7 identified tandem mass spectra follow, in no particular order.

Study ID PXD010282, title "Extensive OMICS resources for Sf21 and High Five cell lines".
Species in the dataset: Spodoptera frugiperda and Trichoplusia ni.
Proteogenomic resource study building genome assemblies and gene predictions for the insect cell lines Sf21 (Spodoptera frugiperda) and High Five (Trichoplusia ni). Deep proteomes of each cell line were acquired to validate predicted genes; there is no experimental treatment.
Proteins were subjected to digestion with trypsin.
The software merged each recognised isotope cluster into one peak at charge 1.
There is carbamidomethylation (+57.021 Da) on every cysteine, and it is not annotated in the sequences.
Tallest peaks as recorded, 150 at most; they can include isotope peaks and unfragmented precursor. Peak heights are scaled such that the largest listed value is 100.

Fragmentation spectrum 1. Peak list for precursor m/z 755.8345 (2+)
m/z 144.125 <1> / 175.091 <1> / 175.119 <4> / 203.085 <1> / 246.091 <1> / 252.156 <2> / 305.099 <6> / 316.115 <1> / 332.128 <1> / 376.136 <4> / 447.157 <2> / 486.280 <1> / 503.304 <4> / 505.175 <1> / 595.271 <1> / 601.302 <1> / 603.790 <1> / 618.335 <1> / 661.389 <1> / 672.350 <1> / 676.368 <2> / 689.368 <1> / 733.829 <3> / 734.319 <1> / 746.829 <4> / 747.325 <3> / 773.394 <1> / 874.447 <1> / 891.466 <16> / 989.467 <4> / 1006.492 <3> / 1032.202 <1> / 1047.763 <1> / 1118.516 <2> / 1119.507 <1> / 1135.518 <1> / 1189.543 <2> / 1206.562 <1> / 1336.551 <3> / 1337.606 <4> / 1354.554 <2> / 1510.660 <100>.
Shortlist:
- [Acetyl]-MMAEDTTADATRR (confident)
Bonds covered: 9 of 12
Marked peaks: 1510.660 parent, 891.466 y8, 305.099 b2, 503.304 y4, 376.136 b3, 989.467 y9-NH3, 746.829 parent-H2O(2+), 1337.606 y12, 175.119 y1, 1336.551 b12, 747.325 parent-H2O(2+)+i, 1006.492 y9, 1189.543 y11-NH3, 447.157 int MAED, 1118.516 y10-NH3, 601.302 y5-NH3, 332.128 int MAE, 486.280 y4-NH3, 773.394 y7-NH3, 603.790 y11(2+), 505.175 b4, 618.335 y5, 689.368 y6, 1206.562 y11, 595.271 y11-NH3(2+), 316.115 int AED

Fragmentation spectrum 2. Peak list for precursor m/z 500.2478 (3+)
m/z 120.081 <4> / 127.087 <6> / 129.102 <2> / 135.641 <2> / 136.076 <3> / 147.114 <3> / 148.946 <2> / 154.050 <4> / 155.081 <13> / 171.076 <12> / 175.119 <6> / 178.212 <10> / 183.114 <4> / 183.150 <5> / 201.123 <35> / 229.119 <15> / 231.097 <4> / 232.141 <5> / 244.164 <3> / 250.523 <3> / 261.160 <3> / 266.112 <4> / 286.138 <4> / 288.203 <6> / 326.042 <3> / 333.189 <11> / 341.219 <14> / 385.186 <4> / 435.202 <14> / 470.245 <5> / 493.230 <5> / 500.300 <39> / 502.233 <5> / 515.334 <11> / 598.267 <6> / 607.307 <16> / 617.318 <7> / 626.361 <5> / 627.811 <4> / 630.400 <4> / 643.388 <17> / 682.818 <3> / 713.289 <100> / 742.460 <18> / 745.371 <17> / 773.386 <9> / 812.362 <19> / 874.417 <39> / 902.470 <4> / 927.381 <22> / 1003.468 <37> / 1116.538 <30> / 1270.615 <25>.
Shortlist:
- VEGPLEEQFHTGR (confident)
Bonds covered: 11 of 12
Marked peaks: 874.417 y7, 1003.468 y8, 201.123 a2, 1116.538 y9, 1270.615 y11, 745.371 y6, 607.307 y10(2+), 229.119 b2, 155.081 int GP, 333.189 y3, 617.318 y5, 127.087 int GP-CO, 175.119 y1, 470.245 y4, 232.141 y2, 502.233 y8(2+), 493.230 y8-H2O(2+), 286.138 b3, 120.081 immonium F

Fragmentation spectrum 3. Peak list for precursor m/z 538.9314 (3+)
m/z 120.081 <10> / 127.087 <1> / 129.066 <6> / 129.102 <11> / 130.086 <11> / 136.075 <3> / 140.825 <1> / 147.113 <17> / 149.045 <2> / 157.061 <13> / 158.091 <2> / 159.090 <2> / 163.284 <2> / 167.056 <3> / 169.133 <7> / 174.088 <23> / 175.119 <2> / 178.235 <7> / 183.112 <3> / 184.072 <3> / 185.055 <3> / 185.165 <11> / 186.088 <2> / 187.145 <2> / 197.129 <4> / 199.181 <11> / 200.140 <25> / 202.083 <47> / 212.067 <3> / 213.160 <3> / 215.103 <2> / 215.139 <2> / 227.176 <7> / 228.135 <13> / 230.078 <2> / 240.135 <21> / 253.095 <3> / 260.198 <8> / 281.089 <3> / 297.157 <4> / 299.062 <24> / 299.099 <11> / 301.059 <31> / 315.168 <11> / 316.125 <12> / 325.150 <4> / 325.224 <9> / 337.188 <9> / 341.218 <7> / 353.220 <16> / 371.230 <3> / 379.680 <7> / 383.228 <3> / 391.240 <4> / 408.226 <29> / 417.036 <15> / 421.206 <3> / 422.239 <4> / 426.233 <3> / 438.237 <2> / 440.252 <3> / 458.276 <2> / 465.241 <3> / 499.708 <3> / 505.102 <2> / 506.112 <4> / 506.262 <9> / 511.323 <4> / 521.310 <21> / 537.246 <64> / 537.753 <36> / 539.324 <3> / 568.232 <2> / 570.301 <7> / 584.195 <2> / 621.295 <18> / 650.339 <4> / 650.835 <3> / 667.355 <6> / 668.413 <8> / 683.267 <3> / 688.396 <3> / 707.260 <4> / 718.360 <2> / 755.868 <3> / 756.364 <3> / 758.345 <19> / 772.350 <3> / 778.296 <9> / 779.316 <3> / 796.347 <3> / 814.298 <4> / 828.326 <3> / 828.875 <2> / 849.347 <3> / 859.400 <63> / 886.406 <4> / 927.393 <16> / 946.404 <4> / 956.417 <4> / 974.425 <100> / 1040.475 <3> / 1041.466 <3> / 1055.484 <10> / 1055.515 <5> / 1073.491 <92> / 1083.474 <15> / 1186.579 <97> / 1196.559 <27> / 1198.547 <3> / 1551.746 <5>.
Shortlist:
- NSNIIVDTHDDMLK (confident)
Bonds covered: 12 of 13
Marked peaks: 974.425 y8, 1186.579 y10, 1073.491 y9, 537.246 y9(2+), 859.400 y7, 202.083 b2, 200.140 int NI-CO, 174.088 a2, 758.345 y6, 621.295 y5, 147.113 y1, 228.135 int NI, 316.125 b3, 315.168 int SNI, 299.099 b3-NH3, 130.086 y1-NH3, 199.181 int II-CO, 129.102 y1-H2O, 185.165 int IV-CO, 1055.484 y9-H2O, 506.262 y4, 260.198 y2, 227.176 int II, 379.680 y6(2+), 341.218 int NII, 650.339 y11(2+), 956.417 y8-H2O, 297.157 int SNI-H2O, 391.240 y3, 213.160 int IV, 184.072 b2-H2O, 650.835 y11(2+)+i, 421.206 y7-H2O(2+), 253.095 int HD, 185.055 b2-NH3, 215.103 int VD

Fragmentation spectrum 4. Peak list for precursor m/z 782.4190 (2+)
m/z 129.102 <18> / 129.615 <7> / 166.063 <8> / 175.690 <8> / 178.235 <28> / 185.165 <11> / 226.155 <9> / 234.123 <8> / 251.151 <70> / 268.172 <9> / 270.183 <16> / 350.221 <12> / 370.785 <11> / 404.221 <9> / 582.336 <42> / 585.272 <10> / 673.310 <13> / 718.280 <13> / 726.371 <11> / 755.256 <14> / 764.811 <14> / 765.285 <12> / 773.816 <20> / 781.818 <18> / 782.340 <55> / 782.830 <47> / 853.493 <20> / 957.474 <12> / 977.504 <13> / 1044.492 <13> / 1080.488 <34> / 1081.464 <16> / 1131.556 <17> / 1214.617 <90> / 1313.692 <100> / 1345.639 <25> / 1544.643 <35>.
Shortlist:
- IHVETMASLPPNVR (probable)
Bonds covered: 4 of 13
Marked peaks: 1313.692 y12, 1214.617 y11, 251.151 b2, 582.336 y5, 853.493 y8, 350.221 b3

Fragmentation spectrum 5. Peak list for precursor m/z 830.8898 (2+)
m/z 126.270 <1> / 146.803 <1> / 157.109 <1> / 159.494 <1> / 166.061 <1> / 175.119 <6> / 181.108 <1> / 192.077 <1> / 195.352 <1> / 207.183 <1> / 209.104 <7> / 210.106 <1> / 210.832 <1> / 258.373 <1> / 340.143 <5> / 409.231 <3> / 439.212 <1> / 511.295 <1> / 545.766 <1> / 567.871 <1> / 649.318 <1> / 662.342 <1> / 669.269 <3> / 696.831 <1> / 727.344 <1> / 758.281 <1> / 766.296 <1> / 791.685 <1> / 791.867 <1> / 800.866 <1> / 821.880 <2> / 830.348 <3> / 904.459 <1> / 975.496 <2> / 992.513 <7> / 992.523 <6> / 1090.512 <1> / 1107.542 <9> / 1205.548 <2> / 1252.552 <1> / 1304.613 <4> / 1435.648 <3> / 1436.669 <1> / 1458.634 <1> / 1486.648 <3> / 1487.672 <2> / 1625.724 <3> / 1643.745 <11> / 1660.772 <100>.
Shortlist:
- AHMVDDAQNNRPHR (probable)
Bonds covered: 7 of 13
Marked peaks: 1660.772 parent, 1107.542 y9, 992.513 y8, 209.104 b2, 175.119 y1, 340.143 b3, 1304.613 y11-NH3, 1435.648 y12-NH3, 409.231 y3, 669.269 b6, 1205.548 y10-NH3, 821.880 parent-H2O(2+), 975.496 y8-NH3, 1090.512 y9-NH3, 1252.552 b11, 662.342 y5-NH3, 904.459 y7-NH3, 181.108 a2, 439.212 b4, 545.766 y9-NH3(2+), 210.106 b2+i, 157.109 y1-H2O

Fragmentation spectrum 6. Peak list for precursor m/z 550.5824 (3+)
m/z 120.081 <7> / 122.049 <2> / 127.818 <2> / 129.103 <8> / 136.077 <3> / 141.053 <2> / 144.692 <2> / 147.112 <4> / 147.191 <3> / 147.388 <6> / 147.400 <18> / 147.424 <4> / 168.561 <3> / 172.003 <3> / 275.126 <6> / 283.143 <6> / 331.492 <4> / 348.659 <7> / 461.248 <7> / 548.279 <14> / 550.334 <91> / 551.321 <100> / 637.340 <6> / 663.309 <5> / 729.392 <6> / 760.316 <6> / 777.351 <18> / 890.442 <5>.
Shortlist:
- M[Oxidation]GAAHEFLNDSSAQR (probable)
Bonds covered: 5 of 14
Marked peaks: 777.351 y7, 548.279 y5, 120.081 immonium F, 461.248 y4, 760.316 b7, 283.143 b4-CH4SO, 663.309 y6, 890.442 y8

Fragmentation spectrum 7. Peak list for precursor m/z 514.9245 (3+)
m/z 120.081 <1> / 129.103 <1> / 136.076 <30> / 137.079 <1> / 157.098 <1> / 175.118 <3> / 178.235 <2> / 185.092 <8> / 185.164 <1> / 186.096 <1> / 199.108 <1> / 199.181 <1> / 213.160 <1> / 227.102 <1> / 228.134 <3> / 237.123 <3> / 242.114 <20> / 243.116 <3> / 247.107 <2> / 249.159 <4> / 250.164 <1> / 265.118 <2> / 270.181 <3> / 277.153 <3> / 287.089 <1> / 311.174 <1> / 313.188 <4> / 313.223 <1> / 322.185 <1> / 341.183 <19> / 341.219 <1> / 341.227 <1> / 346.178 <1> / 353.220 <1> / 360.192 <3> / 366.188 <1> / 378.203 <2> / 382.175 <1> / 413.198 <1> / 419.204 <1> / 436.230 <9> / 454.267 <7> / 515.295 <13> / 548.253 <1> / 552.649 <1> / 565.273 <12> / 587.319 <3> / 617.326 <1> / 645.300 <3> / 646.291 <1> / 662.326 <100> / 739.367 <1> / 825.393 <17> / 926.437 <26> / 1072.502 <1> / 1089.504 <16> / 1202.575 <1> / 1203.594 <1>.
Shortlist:
- [Acetyl]-AAGVLYTYPENFR (confident)
Bonds covered: 11 of 12
Marked peaks: 662.326 y5, 136.076 immonium Y, 926.437 y7, 242.114 b3, 341.183 b4, 825.393 y6, 1089.504 y8, 565.273 y4, 436.230 y3, 185.092 b2, 454.267 b5, 249.159 int LY-CO, 313.188 a4, 360.192 int LYT-H2O, 228.134 int AGV, 645.300 y5-NH3, 175.118 y1, 243.116 b3+i, 270.181 int GVL, 277.153 int LY, 237.123 int YT-CO, 265.118 int YT, 247.107 int YT-H2O, 378.203 int LYT, 199.108 int PE-CO, 137.079 immonium Y+i, 185.164 int VL-CO, 413.198 y6(2+), 227.102 int PE, 1202.575 y9, 157.098 a2, 213.160 int VL, 617.326 b6, 419.204 y3-NH3, 250.164 int LY-CO+i, 322.185 y2, 341.219 int AGVL, 120.081 immonium F, 548.253 y4-NH3, 186.096 b2+i